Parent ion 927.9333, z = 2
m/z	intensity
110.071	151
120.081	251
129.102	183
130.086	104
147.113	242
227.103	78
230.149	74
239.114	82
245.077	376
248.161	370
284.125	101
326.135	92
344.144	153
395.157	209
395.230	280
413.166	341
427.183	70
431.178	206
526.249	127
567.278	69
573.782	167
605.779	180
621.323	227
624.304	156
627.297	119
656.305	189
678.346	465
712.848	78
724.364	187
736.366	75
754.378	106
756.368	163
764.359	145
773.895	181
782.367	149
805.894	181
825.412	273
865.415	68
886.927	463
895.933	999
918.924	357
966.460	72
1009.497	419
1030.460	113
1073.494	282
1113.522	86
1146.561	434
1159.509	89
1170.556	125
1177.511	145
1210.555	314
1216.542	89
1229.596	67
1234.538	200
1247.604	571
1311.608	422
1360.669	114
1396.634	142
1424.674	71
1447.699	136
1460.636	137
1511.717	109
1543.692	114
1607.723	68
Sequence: EDVSITHM[Oxidation]TFGPEFTK (high)
Modified residues: oxidation on M8
Molecular formula: C82H123N19O28S
Calculated monoisotopic mass: 1853.8506 Da
Mass error: +0.8 ppm
Explained intensity: 86%
Taxon: Saccharomyces cerevisiae
Precursor neutral mass: 1853.852 Da
Residues the ladder does not order: E1-D2, M8-T9, P12-E13
Identified fragments:
147.113	y1
248.161	y2
395.230	y3
621.323	y5
678.346	y6
825.412	y7
1073.494	y9
1210.555	y10
605.779	y10++
1311.608	y11
656.305	y11++
1424.674	y12
712.848	y12++
1511.717	y13
756.368	y13++
805.894	y14++
245.077	b2
344.144	b3
431.178	b4
782.367	b7
1030.460	b9
1177.511	b10
1234.538	b11
1460.636	b13
129.102	y1-H2O
130.086	y1-NH3
230.149	y2-H2O
1009.497	y9-CH4SO
1146.561	y10-CH4SO
573.782	y10-CH4SO++
1247.604	y11-CH4SO
624.304	y11-CH4SO++
724.364	y13-CH4SO++
773.895	y14-CH4SO++
326.135	b3-H2O
413.166	b4-H2O
526.249	b5-H2O
627.297	b6-H2O
764.359	b7-H2O
1113.522	b10-CH4SO
1159.509	b10-H2O
1216.542	b11-H2O
1396.634	b13-CH4SO
895.933	precursor-CH4SO++
918.924	precursor-H2O++
227.103	int. PE
239.114	int. TH
284.125	int. GPE
110.071	immonium H
120.081	immonium F

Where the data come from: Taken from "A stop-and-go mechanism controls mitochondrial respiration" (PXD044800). The sample originates from Saccharomyces cerevisiae. Sample conditions: material: mitochondria. Proteins were digested with trypsin. Instrument = Orbitrap Exploris 480.